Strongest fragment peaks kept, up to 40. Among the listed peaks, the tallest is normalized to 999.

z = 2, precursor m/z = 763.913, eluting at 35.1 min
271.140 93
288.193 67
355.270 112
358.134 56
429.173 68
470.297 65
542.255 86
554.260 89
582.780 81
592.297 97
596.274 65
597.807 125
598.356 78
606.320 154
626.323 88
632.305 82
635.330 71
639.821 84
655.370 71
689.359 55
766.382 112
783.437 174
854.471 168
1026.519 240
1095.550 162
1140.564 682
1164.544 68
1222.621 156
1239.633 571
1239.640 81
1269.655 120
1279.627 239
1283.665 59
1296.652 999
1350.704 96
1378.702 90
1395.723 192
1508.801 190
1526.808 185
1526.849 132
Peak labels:
  288.193 y_3 +GVL
  355.270 b_3 +KLL
  470.297 b_4 +D
  598.356 b_5 +Q
  655.370 b_6 +G
  783.437 b_7 +Q
  854.471 b_8 +A
  1026.519 b_10 +GD
  1140.564 b_11 +N
  1239.633 b_12 +V
  1296.652 b_13 +G
  1395.723 b_14 +V
  1279.627 b_13-NH3
  639.821 b_13-H2O^2+
  1378.702 b_14-NH3
  689.359 b_14-H2O^2+
  1526.808 precursor
  271.140 internal NVG
  358.134 internal AGDN
  429.173 internal DQGQ
Peptide: KLLDQGQAGDNVGVL
Chance of being right: 99%
PTMs: none | Formula: C65H111N19O23 | Calculated mass: 1525.8100 Da | Backbone bonds with an ion: 11 of 14 | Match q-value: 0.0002 | Protein: Elongation factor Tu (tufA, Q99QM0) | Cleavage: one end was not made by the enzyme | Order taken from the database: K1-L3, G9-D10

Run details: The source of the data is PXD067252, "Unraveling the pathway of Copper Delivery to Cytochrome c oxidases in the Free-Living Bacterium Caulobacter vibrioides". The sample was sourced from Caulobacter vibrioides NA1000. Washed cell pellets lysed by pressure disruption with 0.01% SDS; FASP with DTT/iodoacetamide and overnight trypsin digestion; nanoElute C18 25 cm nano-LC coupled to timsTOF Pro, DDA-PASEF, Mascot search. Recorded for this sample: strain: NA1000; material: whole cells. Proteins were proteolysed with trypsin. Acquired on timsTOF Pro.